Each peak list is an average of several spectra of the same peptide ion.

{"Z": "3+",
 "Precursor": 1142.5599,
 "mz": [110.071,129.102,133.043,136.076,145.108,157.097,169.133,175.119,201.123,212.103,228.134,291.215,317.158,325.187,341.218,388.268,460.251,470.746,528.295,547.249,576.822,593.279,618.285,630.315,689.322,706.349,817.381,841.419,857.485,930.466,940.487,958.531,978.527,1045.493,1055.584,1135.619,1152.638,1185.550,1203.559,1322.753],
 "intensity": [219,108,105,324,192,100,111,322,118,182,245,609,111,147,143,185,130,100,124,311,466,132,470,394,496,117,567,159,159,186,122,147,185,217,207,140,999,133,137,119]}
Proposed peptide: [iTRAQ4plex]-GDTEAAQLDSAFC[Carbamidomethyl]TSLEYGLPPTGGLGLGIDR (confidence 90%)
Modifications: an iTRAQ 4-plex tag on the N-terminus and carbamidomethylation on C13
Bonds covered: 15 of 31
Peak assignments: 133.043 (immonium C(cam)), 136.076 (immonium Y), 145.108 (intact tag), 175.119 (y1), 201.123 (SL internal), 228.134 (GGL internal), 317.158 (b2), 341.218 (GLGL internal), 460.251 (y4), 528.295 (y11²⁺), 547.249 (b4), 576.822 (y12²⁺), 618.285 (b5), 689.322 (b6), 817.381 (b7), 857.485 (y9), 930.466 (b8), 958.531 (y10), 1045.493 (b9), 1055.584 (y11), 1135.619 (y12-NH3), 1152.638 (y12), 1185.550 (b11-H2O), 1203.559 (b11), 1322.753 (y14)

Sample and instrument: Sample origin: Plasmodium falciparum. The experiment used HCD for fragmentation.